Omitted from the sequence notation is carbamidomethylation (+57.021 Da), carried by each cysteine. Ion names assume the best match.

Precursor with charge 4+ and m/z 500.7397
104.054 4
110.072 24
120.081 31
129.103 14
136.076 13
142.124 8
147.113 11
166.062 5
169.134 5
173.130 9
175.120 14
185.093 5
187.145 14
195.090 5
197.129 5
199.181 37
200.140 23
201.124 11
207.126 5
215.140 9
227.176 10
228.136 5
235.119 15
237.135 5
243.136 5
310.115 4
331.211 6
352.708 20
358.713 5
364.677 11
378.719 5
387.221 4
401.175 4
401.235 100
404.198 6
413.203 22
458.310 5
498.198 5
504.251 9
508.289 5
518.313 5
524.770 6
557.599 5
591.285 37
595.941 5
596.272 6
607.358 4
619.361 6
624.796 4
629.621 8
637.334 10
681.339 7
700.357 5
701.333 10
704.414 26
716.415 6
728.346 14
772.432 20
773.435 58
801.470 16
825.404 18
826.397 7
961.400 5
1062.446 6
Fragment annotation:
175.12  y1 +R
504.25  y5
591.29  y6 +S
728.35  y7 +H
364.68  y7++
825.40  y8 +P
413.20  y8++
624.80  y11++ +EFF
681.34  y12++ +L
557.60  y15+++ +DGH
595.94  y16+++ +D
629.62  y17+++ +T
215.14  b2 +LT
404.20  y8-H2O++
197.13  b2-H2O
187.15  a2
310.12  int(DGH)
110.07  immonium H
120.08  immonium F
596.27  y16+++ isotope
Peptide candidates:
* LTDDGHLEFFPHSSANGR - very strong, 99%
Mods: none
Calculated monoisotopic mass: 1998.9184 Da
Precursor mass error: +5.6 ppm

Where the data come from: Digestion was done with trypsin. Fragmentation | HCD.